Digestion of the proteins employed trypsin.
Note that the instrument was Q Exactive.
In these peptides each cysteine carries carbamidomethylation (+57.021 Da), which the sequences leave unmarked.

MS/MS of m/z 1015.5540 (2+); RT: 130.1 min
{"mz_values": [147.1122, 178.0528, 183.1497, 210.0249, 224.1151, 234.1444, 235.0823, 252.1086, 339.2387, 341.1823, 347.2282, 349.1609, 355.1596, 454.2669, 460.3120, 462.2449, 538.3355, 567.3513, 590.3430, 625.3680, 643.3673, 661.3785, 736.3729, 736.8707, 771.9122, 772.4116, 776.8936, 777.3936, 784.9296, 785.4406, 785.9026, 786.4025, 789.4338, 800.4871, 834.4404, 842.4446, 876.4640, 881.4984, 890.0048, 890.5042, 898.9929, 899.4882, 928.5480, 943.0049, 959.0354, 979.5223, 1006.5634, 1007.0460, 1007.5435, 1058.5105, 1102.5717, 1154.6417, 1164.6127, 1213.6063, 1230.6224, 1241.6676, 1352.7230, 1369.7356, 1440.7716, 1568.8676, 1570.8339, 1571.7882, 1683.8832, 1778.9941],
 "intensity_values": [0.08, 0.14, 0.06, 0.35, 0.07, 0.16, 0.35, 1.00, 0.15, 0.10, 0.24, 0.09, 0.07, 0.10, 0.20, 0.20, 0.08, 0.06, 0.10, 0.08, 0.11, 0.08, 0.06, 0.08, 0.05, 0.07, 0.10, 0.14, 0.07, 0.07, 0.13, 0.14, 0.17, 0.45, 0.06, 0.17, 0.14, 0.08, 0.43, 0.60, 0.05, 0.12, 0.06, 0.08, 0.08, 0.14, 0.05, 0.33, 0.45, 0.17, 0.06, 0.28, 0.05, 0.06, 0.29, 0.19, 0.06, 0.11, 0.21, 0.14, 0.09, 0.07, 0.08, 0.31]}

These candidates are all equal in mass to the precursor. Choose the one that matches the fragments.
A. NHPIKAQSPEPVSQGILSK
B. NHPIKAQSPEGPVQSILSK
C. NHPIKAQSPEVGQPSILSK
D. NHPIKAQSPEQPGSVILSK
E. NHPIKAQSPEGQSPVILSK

The answer is NHPIKAQSPEQPGSVILSK, option D. How many b and y ions match? 25 for A, 25 for B, 25 for C, 28 for D and 26 for E.

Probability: 0.99
Assignments:
y1: 147.1122
a2: 224.1151
y2: 234.1444
b2-NH3: 235.0823
b2: 252.1086
int PIK: 339.2387
int PGSV: 341.1823
y3: 347.2282
b3: 349.1609
int PEQ: 355.1596
int PGSVI: 454.2669
y4: 460.3120
b4: 462.2449
int PIKAQ: 538.3355
int PGSVIL: 567.3513
b5: 590.3430
int PIKAQS: 625.3680
b6-H2O: 643.3673
b6: 661.3785
b14++: 736.3729
b14++ M+1: 736.8707
b7-NH3: 772.4116
b15-H2O++: 776.8936
b15-NH3++: 777.3936
y15++: 784.9296
b15++: 785.9026
b15++ M+1: 786.4025
b7: 789.4338
y8: 800.4871
b16++: 842.4446
b8: 876.4640
y17-NH3++: 881.4984
y17++: 890.0048
y17++ M+1: 890.5042
b17++: 898.9929
y9: 928.5480
prec-H2O++: 1006.5634
prec-NH3++: 1007.0460
prec-NH3++ M+1: 1007.5435
b10: 1102.5717
y11: 1154.6417
b11-NH3: 1213.6063
b11: 1230.6224
y12: 1241.6676
y13-NH3: 1352.7230
y13: 1369.7356
y14: 1440.7716
y15: 1568.8676
b16: 1683.8832
y17: 1778.9941